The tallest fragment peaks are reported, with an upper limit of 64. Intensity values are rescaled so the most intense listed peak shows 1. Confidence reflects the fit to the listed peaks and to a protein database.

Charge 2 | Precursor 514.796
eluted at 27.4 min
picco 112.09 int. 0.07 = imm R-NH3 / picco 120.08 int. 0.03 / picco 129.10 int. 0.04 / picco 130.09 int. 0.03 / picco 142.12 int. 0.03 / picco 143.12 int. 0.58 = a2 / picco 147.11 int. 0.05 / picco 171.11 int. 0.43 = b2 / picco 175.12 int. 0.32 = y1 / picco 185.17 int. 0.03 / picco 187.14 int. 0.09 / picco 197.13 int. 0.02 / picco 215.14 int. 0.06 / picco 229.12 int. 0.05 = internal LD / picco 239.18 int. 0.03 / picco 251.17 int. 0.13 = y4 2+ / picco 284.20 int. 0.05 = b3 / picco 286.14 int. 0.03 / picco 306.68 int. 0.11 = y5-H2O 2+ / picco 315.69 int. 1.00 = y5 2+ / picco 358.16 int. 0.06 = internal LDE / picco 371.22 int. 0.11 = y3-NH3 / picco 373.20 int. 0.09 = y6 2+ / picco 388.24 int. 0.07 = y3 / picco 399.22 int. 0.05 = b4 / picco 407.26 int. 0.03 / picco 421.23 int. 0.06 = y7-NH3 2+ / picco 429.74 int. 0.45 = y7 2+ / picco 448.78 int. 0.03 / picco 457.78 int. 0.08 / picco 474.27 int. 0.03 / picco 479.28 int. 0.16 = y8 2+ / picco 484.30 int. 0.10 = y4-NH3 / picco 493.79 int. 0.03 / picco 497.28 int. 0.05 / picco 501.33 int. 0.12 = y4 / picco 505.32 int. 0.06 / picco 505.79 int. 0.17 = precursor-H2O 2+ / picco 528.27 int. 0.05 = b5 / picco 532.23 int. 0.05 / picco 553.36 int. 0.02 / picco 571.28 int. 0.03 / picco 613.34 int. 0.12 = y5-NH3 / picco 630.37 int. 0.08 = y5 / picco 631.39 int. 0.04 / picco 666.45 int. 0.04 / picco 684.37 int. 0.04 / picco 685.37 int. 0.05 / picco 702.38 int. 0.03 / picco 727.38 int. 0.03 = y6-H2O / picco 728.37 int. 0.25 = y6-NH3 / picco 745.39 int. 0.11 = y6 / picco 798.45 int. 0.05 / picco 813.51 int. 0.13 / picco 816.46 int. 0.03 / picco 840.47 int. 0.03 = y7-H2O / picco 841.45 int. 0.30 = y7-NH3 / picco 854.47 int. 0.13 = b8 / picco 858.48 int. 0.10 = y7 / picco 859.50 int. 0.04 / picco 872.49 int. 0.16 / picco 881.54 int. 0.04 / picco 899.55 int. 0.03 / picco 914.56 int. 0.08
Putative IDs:
#1 AVLDELGRR [99%]
Formula: C43H77N15O14
Monoisotopic mass: 1027.5774 Da
Residues whose order the peaks leave open: G7-R8

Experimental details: Experimental condition: run type: standard. Fragmentation mode: HCD. Material: synthetic peptides.